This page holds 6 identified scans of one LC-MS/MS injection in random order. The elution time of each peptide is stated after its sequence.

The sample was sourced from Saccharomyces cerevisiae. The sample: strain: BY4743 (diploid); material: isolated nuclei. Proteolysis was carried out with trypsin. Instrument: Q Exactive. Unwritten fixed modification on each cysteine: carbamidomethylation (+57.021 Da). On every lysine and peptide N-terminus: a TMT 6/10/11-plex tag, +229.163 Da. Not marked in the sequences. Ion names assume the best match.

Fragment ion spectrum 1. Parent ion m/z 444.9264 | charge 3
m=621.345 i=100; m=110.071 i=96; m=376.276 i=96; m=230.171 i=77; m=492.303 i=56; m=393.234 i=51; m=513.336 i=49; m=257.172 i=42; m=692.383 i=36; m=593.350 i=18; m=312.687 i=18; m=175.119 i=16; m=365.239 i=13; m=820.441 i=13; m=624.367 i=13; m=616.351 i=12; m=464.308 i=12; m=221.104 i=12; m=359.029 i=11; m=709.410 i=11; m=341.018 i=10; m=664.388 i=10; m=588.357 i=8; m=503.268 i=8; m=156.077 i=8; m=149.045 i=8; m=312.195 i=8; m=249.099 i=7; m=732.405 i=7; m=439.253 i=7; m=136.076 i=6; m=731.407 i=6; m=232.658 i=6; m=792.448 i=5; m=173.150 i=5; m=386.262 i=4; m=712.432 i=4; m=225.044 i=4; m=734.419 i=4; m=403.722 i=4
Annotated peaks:
376.276 → y1 +K
513.336 → y2 +H
257.172 → y2²⁺
712.432 → y4 +AQ
393.234 → b1 +Y
492.303 → b2 +V
621.345 → b3 +E
692.383 → b4 +A
820.441 → b5 +Q
624.367 → y3-NH3
312.687 → y3-NH3²⁺
365.239 → a1
464.308 → a2
593.350 → a3
664.388 → a4
792.448 → a5
439.253 → p-NH3³⁺
110.071 → imm H
136.076 → imm Y
230.171 → intact tag
Peptide call: YVEAQHK
ID confidence: confident, 99%
RT: 41.6 min

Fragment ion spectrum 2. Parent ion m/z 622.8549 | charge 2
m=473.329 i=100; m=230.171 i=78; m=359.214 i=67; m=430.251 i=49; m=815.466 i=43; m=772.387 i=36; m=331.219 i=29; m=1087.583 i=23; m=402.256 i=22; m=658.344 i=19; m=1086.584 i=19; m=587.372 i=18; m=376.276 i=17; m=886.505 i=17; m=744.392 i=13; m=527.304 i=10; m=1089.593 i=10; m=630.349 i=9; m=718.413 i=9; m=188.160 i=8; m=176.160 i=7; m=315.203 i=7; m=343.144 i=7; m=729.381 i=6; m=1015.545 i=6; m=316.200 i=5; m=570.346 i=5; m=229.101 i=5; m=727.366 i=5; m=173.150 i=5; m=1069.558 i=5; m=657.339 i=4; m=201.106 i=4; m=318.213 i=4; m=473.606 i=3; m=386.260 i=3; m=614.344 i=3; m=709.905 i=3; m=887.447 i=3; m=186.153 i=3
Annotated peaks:
376.276 → y1 +K
473.329 → y2 +P
587.372 → y3 +N
718.413 → y4 +M
815.466 → y5 +P
886.505 → y6 +A
359.214 → b1 +E
430.251 → b2 +A
527.304 → b3 +P
658.344 → b4 +M
772.387 → b5 +N
570.346 → y3-NH3
331.219 → a1
402.256 → a2
630.349 → a4
744.392 → a5
614.344 → p-NH3²⁺
201.106 → int. PM-CO
229.101 → int. PM
343.144 → int. PMN
230.171 → intact tag
Peptide call: EAPMNPK
ID confidence: confident, 99%
RT: 53.5 min

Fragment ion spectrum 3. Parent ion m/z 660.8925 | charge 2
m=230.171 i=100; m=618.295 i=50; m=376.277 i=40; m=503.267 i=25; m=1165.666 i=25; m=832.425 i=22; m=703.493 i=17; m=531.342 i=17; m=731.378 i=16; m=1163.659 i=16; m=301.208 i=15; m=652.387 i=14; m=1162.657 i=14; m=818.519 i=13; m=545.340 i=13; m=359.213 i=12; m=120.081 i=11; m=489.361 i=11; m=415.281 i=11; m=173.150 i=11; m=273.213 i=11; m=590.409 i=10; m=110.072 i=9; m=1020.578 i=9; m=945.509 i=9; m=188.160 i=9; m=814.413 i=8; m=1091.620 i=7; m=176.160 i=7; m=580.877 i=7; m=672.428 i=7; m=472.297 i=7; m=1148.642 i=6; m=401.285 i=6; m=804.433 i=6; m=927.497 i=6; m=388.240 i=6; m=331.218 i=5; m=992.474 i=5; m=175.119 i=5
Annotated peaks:
376.277 → y1 +K
489.361 → y2 +I
590.409 → y3 +T
703.493 → y4 +L
818.519 → y5 +D
1020.578 → y7 +SD
301.208 → b1 +A
388.240 → b2 +S
503.267 → b3 +D
618.295 → b4 +D
731.378 → b5 +L
832.425 → b6 +T
945.509 → b7 +I
814.413 → b6-H2O
927.497 → b7-H2O
273.213 → a1
804.433 → a6
230.171 → intact tag
Peptide call: ASDDLTIK
ID confidence: confident, 99%
RT: 72.3 min

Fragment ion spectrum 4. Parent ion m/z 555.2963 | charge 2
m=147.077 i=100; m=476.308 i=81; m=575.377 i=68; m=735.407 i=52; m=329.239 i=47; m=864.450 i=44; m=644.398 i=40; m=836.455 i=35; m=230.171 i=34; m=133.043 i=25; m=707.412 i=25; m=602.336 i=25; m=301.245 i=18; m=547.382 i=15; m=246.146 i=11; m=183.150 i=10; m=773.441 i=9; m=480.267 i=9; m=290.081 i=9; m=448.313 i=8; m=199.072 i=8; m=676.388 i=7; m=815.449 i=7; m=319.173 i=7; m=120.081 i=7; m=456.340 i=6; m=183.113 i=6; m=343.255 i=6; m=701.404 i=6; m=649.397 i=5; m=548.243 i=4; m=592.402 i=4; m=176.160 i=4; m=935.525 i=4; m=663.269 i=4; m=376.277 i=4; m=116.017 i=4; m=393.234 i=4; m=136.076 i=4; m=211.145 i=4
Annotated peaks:
147.077 → y1 +Q
246.146 → y2 +V
329.239 → b1 +V
476.308 → b2 +F
575.377 → b3 +V
735.407 → b4 +C
864.450 → b5 +E
301.245 → a1
448.313 → a2
547.382 → a3
707.412 → a4
836.455 → a5
290.081 → int. CE
120.081 → imm F
133.043 → imm C(cam)
230.171 → intact tag
Peptide call: VFVCEVQ
ID confidence: confident, 98%
RT: 91.5 min

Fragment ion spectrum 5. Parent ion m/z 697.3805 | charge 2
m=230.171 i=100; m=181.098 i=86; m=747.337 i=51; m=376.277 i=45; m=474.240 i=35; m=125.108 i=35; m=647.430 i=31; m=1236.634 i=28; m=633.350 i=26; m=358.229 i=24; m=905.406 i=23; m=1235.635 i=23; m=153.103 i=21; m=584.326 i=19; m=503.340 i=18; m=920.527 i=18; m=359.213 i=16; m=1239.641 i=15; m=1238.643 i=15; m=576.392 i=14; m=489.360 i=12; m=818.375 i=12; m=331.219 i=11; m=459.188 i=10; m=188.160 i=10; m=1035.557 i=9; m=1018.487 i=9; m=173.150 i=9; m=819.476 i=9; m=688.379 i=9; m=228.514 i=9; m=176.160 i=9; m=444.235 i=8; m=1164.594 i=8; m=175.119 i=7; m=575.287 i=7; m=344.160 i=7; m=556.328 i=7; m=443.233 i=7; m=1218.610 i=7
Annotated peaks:
376.277 → y1 +K
489.360 → y2 +I
576.392 → y3 +S
647.430 → y4 +A
819.476 → y6 +GD
920.527 → y7 +T
1035.557 → y8 +D
359.213 → b1 +E
474.240 → b2 +D
575.287 → b3 +T
747.337 → b5 +GD
818.375 → b6 +A
905.406 → b7 +S
1018.487 → b8 +I
331.219 → a1
688.379 → p-H2O²⁺
230.171 → intact tag
Peptide call: EDTGDASIK
ID confidence: confident, 99%
RT: 55.0 min

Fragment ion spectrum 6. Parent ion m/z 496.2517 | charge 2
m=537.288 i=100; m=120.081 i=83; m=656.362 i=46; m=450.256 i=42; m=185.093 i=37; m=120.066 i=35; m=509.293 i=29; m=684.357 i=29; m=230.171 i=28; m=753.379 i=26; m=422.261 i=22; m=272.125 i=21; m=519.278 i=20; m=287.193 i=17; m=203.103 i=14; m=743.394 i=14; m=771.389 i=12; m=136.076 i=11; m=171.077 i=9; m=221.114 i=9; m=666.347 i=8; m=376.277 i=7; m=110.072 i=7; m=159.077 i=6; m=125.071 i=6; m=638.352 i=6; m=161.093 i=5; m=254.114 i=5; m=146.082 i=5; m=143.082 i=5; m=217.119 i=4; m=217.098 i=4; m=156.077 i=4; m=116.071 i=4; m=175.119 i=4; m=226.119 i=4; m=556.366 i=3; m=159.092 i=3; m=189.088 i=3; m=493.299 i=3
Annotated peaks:
120.066 → y1 +T
221.114 → y2 +T
287.193 → b1 +G
450.256 → b2 +Y
537.288 → b3 +S
684.357 → b4 +F
771.389 → b5 +S
203.103 → y2-H2O
519.278 → b3-H2O
666.347 → b4-H2O
753.379 → b5-H2O
422.261 → a2
509.293 → a3
656.362 → a4
743.394 → a5
161.093 → int. ST-CO
171.077 → int. ST-H2O
189.088 → int. ST
120.081 → imm F
136.076 → imm Y
230.171 → intact tag
Peptide call: GYSFSTT
ID confidence: confident, 99%
RT: 75.2 min